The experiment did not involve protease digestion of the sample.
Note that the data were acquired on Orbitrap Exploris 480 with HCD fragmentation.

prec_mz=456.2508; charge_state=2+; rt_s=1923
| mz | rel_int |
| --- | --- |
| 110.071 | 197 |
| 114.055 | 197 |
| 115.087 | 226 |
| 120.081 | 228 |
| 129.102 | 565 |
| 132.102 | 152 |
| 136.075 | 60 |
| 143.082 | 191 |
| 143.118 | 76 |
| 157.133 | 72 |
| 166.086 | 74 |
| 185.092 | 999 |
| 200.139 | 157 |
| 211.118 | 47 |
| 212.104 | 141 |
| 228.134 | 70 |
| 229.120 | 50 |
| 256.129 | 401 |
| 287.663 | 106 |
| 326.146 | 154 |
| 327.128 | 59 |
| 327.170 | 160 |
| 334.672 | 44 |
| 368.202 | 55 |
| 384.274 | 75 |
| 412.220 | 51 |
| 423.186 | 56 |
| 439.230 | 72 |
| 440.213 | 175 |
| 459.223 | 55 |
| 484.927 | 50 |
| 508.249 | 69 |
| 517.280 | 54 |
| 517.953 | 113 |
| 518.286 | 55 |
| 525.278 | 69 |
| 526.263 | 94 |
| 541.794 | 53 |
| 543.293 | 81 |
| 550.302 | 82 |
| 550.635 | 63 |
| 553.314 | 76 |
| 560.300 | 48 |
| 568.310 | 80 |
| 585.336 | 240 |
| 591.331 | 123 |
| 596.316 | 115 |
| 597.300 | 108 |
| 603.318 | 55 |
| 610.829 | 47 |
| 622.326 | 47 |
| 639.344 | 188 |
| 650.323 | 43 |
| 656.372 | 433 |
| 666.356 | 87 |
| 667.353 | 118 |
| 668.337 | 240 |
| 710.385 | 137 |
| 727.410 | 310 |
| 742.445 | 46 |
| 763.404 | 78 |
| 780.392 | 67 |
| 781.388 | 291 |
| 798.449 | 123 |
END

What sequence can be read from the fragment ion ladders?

The precursor at m/z 456.2508 with charge 2+ has a neutral mass of 910.487 Da.

y series, read from the C-terminus, beginning at water plus a proton (19.018):
y1 132.102: +113.084 = L/I
y(n) 585.336: +453.234 = a gap (residues unknown)
y(n) 656.372: +71.036 = A
y(n) 727.410: +71.038 = A
y(n) 798.449: +71.039 = A
Difference between MH+ and the last y ion: 113.05 = A with the terminal +42.01

b series, read from the N-terminus, beginning at a proton (1.007):
b1 114.055: +113.048 = A with the terminal +42.01
b2 185.092: +71.037 = A
b3 256.129: +71.037 = A
b4 327.170: +71.041 = A
b(n) 666.356: +339.186 = a gap (residues unknown)
b(n) 780.392: +114.036 = N
Remaining mass between the last b ion and MH+ - H2O: 113.09 = L/I

From these steps alone: (+42.01)-AAAA(339.186 Da)NL. Mass does not tell L from I, so L stands for either.

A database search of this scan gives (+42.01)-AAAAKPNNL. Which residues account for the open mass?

339.186: KPN, 339.191 by calculation
Peptide mass: 910.487 Da (calculated).

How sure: very high, 99%
Explained peaks:
114.055 b1
115.087 int. AA-CO
132.102 y1
143.082 int. AA
185.092 b2
200.139 int. AK
212.104 int. PN
228.134 b5++
229.120 y2-NH3
256.129 b3
326.146 int. PNN
327.170 b4
439.230 y4-H2O
440.213 y4-NH3
568.310 y5-NH3
585.336 y5
639.344 y6-NH3
656.372 y6
666.356 b7
710.385 y7-NH3
727.410 y7
780.392 b8
798.449 y8